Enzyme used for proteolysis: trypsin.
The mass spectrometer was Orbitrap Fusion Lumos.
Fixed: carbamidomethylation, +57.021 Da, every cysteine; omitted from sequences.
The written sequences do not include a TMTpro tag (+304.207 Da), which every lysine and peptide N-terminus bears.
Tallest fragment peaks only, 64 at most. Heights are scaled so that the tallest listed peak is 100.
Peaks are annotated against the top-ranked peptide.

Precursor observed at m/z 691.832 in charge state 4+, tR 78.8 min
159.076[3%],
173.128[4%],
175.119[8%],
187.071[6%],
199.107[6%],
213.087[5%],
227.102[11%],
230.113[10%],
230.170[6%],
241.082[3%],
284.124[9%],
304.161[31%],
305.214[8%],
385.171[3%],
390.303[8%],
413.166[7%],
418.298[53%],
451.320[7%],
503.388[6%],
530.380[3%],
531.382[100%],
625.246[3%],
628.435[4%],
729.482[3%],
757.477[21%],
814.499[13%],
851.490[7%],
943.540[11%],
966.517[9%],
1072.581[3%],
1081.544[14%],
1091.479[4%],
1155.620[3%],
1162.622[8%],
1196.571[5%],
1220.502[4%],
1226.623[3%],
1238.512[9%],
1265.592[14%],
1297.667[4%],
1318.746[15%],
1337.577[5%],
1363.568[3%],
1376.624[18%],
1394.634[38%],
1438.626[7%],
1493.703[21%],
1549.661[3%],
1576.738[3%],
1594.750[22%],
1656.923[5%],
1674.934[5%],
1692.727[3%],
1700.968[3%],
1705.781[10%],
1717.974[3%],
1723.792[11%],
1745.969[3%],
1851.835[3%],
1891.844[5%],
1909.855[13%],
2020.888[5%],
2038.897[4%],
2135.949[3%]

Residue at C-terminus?
R (arginine).

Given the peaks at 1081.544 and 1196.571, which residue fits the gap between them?
The gap is 115.027, which matches aspartate (D), residue mass 115.027.

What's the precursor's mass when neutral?
Mass (neutral) 2763.299 Da, computed as (m/z − 1.00728) × 4.

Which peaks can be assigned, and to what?
y1 at 175.119, y2 at 304.161, y4 at 851.490, y5 at 966.517, y6 at 1081.544, y7 at 1196.571, y8 at 1363.568, y11 at 1692.727, b1 at 418.298, b2 at 531.382, b3 at 628.435, b4 at 757.477, b5 at 814.499, b6 at 943.540, b7 at 1072.581, y8-H3PO4 at 1265.592, y9-H3PO4 at 1394.634, y10-H3PO4 at 1493.703, y11-H3PO4 at 1594.750, y12-H3PO4 at 1723.792, y14-H3PO4 at 1909.855, y15-H3PO4 at 2038.897, y16-H3PO4 at 2135.949, b8-H2O at 1155.620, a1 at 390.303, a2 at 503.388, a4 at 729.482, internal EG-CO at 159.076, internal EG at 187.071, internal PE-CO at 199.107, internal PE at 227.102, internal PEG at 284.124, internal PEGE at 413.166, tag ion at 305.214

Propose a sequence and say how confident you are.
  LLPEGEETVES(+79.97)DDDKDER 0.99

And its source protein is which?
UPF0690 protein C1orf52 homolog (Q9CWU4), residues 146 to 163.